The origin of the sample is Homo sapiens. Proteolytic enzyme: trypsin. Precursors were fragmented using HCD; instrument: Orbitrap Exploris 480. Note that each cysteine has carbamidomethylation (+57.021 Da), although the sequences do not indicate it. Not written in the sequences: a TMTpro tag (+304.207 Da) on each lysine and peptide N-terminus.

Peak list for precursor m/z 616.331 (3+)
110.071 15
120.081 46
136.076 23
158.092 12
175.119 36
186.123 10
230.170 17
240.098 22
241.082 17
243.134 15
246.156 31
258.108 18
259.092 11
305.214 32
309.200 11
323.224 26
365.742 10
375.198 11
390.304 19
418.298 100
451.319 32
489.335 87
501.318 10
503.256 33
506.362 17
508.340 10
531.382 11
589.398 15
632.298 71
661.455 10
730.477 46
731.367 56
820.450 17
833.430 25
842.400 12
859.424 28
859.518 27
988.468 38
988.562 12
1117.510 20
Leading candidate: IAQLEEQVEQEAR
Match confidence: 0.99
Molecular formula: C72[13C]7H132N20[15N]2O28
Cleavages seen: 11 of 12
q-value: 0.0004
Protein: Myosin-11 (MYH11, P35749)
Taxon: Homo sapiens
Measured neutral mass: 1845.971 Da
Order not shown by the fragments: Q3-L4
Matched peaks:
110.071 15 n/a
120.081 46 n/a
136.076 23 n/a
158.092 12 y1-NH3
175.119 36 y1
186.123 10 n/a
230.170 17 n/a
240.098 22 int. EQ-H2O
241.082 17 int. EE-H2O
243.134 15 int. LE
246.156 31 y2
258.108 18 int. EQ
259.092 11 int. EE
305.214 32 whole tag
309.200 11 n/a
323.224 26 n/a
365.742 10 n/a
375.198 11 y3
390.304 19 a1
418.298 100 b1
451.319 32 n/a
489.335 87 b2
501.318 10 n/a
503.256 33 y4
506.362 17 n/a
508.340 10 n/a
531.382 11 n/a
589.398 15 a3
632.298 71 y5
661.455 10 n/a
730.477 46 b4
731.367 56 y6
820.450 17 n/a
833.430 25 n/a
842.400 12 y7-NH3
859.424 28 y7
859.518 27 b5
988.468 38 y8
988.562 12 b6
1117.510 20 y9